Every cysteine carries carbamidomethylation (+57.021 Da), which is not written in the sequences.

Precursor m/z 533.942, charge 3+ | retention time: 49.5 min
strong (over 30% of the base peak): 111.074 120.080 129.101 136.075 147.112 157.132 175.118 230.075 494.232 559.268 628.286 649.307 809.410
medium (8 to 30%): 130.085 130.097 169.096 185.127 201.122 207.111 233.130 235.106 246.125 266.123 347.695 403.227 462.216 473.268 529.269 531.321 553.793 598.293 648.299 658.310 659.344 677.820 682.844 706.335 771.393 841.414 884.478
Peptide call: HQLDPSIDYKVER
Certainty: 99%
PTMs: none; Molecular formula: C70H110N20O23; Matched intensity: 27%; Backbone bonds with an ion: 7 of 12; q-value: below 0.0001; Taxon: Sparus aurata; Precursor neutral mass: 1598.804 Da
Matched peaks:
- immonium Y, 136.075
- y1, 175.118
- b2, 266.123
- y5 2+, 347.695
- y3, 403.227
- b4, 494.232
- y4, 531.321
- y9 2+, 553.793
- y6, 809.410

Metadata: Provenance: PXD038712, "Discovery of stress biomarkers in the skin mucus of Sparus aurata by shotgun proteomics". The material is from Sparus aurata. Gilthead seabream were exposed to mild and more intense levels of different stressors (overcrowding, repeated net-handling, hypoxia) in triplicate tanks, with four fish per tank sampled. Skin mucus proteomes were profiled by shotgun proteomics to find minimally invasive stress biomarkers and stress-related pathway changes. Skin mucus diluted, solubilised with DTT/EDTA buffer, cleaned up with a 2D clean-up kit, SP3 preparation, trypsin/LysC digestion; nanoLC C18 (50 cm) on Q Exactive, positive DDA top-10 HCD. Sample details: material: skin mucus; treatment: repeated net-handling. Protein cleavage by trypsin. Measured on Q Exactive.